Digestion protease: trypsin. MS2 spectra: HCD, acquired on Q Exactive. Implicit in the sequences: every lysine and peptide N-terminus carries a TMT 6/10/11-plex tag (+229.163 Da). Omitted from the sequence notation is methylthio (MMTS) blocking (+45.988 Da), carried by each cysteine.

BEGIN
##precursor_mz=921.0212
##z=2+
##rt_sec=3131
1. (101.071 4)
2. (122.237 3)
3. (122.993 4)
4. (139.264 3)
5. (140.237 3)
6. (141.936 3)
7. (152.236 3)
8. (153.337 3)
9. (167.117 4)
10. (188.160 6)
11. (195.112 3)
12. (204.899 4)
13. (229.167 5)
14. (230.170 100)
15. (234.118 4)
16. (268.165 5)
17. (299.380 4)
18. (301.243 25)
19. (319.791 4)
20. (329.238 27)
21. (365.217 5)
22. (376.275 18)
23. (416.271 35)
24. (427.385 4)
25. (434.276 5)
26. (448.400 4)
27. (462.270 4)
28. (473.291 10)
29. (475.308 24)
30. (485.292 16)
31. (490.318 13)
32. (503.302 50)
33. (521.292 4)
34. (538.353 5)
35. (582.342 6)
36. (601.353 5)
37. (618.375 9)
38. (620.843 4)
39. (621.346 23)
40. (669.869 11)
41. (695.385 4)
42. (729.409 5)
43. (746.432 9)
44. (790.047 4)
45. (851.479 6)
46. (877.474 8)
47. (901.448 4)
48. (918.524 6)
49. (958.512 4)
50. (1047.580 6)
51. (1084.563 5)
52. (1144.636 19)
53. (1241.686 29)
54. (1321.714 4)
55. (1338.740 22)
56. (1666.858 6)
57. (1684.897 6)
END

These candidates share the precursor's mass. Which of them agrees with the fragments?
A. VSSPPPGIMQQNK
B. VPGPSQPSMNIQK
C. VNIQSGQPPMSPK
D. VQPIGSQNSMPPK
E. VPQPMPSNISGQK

A fits best.

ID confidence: near certain, 99%
Assignments: {"Imm-Q": 101.071, "int. PP-CO": 167.117, "int. PP": 195.112, "cleaved tag": 230.170, "int. PGI": 268.165, "a1+": 301.243, "b1+": 329.238, "int. PPGI": 365.217, "y1+": 376.275, "b2+": 416.271, "int. PPPGI": 462.270, "y2-NH3+": 473.291, "a3+": 475.308, "b3-H2O+": 485.292, "y2+": 490.318, "b3+": 503.302, "b4-H2O+": 582.342, "y3-NH3+": 601.353, "y3+": 618.375, "y9++": 621.346, "y10++": 669.869, "y4-NH3+": 729.409, "y4+": 746.432, "b7+": 851.479, "y5+": 877.474, "y7+": 1047.580, "y8+": 1144.636, "y9+": 1241.686, "y10-NH3+": 1321.714, "y10+": 1338.740}